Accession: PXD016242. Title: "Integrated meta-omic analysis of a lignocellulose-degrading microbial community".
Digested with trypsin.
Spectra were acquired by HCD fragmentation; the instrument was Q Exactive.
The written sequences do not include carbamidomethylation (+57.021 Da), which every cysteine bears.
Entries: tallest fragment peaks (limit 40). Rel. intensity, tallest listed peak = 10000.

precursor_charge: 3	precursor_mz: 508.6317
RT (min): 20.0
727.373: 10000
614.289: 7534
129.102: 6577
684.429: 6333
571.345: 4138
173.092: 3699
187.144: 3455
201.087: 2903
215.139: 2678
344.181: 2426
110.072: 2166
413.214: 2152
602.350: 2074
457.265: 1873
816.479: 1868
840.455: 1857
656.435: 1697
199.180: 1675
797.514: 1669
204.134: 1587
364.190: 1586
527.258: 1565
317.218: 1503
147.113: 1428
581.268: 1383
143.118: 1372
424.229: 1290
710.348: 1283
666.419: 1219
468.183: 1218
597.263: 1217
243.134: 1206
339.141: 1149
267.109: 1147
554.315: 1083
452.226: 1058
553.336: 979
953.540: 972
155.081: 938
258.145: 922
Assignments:
110.072 imm. H
129.102 y1-H2O+
147.113 y1+
187.144 TL-CO internal
215.139 TL internal
243.134 LE internal
258.145 y2-H2O+
267.109 HE internal
339.141 SNH internal
344.181 TLE internal
364.190 y6++
413.214 y3+
452.226 LSNH internal
457.265 TLEL internal
468.183 SNHE internal
527.258 y4+
553.336 b5-H2O+
554.315 b5-NH3+
571.345 b5+
597.263 y5-NH3+
614.289 y5+
656.435 a6+
666.419 b6-H2O+
684.429 b6+
710.348 y6-NH3+
727.373 y6+
797.514 b7+
840.455 y7+
953.540 y8+
Possible sequences: {"KVTLELILSNHEK": 0.99}
Elemental formula: C68H118N18O21
Calculated mass: 1522.8719 Da
Error: +0.9 ppm
Cleavages seen: 7 of 12
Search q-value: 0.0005
From protein: Hydrogenase, Fe-only (Cthe_0342, A3DCA1)
Protein positions: 86-98
Protein's organism: Acetivibrio thermocellus
Measured neutral mass: 1522.873 Da
Order taken from the database: K1-E5, H11-E12